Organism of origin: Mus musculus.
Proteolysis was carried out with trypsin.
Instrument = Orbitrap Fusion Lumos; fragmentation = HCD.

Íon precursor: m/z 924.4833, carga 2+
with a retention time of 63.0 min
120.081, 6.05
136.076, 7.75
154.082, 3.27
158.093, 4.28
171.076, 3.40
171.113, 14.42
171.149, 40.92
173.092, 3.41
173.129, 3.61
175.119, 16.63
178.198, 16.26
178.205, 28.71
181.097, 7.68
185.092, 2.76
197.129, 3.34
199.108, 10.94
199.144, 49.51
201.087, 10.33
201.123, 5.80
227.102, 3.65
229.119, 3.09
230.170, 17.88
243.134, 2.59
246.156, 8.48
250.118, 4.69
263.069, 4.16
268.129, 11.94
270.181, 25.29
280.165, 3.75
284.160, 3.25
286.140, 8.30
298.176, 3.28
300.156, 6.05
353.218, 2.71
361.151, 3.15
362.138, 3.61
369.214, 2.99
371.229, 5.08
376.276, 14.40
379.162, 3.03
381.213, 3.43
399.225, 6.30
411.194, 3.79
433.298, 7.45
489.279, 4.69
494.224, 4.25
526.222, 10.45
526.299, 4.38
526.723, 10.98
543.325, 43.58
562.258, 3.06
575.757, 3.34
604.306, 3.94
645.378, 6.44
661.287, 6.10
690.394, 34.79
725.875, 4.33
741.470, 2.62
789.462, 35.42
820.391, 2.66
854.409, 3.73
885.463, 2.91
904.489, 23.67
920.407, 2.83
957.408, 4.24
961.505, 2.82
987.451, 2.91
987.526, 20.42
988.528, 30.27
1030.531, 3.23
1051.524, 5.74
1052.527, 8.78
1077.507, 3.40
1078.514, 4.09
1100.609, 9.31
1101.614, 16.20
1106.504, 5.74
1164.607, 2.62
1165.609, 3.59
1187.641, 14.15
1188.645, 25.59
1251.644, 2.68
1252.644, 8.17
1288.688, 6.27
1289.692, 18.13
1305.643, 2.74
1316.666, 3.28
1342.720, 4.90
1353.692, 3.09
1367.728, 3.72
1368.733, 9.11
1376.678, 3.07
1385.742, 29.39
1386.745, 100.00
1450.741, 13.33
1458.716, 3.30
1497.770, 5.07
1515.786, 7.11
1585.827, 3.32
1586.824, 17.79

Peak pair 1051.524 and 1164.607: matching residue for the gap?
The gap is 113.083, which matches leucine or isoleucine (L/I), residue mass 113.084.

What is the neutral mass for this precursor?
1846.952 Da, which is the difference m/z − 1.00728 multiplied by 2.

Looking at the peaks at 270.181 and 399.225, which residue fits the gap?
A gap of 129.044 fits glutamate (E), residue mass 129.043.

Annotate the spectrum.
| m/z | ion |
|---|---|
| 175.12 | y1 |
| 246.16 | y2 |
| 543.33 | y5 |
| 690.39 | y6 |
| 789.46 | y7 |
| 904.49 | y8 |
| 1051.52 | y9 |
| 1164.61 | y10 |
| 1251.64 | y11 |
| 199.14 | b2 |
| 270.18 | b3 |
| 399.23 | b4 |
| 1305.64 | b12 |
| 158.09 | y1-NH3 |
| 526.30 | y5-NH3 |
| 987.53 | y9-CH4SO |
| 1100.61 | y10-CH4SO |
| 1187.64 | y11-CH4SO |
| 1288.69 | y12-CH4SO |
| 1385.74 | y13-CH4SO |
| 1585.83 | y15-CH4SO |
| 381.21 | b4-H2O |
| 171.15 | a2 |
| 371.23 | a4 |
| 268.13 | internal-PTS-H2O |
| 280.17 | internal-PTV-H2O |
| 286.14 | internal-PTS |
| 298.18 | internal-PTV |
| 300.16 | internal-VAE |
| 362.14 | internal-M[+15.9949]DV |
| 369.21 | internal-PTVA |
| 661.29 | internal-PTSLM[+15.9949]D |
| 120.08 | immonium F |
| 1165.61 | y10+i |

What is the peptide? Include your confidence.
1) VVAEPTSLM[+15.9949]DVFPTVAR [99%]

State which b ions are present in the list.
b2, b3, b4 and b12.

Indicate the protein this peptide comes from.
Steryl-sulfatase (Sts, P50427), residues 401 to 417.

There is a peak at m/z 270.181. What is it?
Assignment for m/z 270.181: b3, i.e. the first 3 residues (VVA), charge 1+.